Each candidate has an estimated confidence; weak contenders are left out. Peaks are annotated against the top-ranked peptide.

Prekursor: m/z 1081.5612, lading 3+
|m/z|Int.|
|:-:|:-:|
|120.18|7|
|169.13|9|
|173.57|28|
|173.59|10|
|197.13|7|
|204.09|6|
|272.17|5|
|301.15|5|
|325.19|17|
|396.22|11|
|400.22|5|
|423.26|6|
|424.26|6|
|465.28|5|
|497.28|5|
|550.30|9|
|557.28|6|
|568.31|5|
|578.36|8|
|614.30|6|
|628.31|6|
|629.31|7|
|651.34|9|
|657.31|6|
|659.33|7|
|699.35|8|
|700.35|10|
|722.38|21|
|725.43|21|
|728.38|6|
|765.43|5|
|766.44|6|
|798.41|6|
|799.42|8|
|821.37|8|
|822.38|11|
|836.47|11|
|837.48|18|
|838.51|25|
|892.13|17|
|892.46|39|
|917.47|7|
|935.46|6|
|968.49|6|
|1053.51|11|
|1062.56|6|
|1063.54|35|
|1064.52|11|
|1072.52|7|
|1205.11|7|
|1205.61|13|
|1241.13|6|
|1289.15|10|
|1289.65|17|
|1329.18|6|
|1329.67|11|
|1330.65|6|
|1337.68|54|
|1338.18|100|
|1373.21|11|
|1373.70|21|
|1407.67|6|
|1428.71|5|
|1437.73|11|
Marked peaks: no assignments
Potential peptides: unknown

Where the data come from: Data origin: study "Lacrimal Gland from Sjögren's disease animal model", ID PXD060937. Sample from Mus musculus. Conditions of this sample: material: lacrimal gland; strain: NOR/LtJ (NOD-derived); health: Sjögren's disease model (dry eye); time: 38 weeks of age; extract: urea lysate, S-Trap tryptic digest. For digestion, trypsin was used. Fragment spectra were generated by HCD and measured on Orbitrap Fusion ETD.